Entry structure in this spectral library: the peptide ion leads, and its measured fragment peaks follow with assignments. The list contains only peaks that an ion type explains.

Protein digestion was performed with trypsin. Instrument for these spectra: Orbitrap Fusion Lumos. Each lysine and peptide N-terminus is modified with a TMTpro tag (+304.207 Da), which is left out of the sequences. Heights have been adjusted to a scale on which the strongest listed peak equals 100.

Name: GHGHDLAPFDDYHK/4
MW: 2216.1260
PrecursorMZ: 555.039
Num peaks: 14
110.071 36 H immonium
294.692 19 y2++
305.213 19 cleaved tag
362.235 7 b1
376.225 7 y3++
404.704 68 b5++
451.319 100 y1
461.246 16 b6++
496.770 14 b7++
613.309 17 y7++
648.831 5 y8++
733.845 4 b11++
808.394 4 b5
992.525 9 b7
Conf.: very strong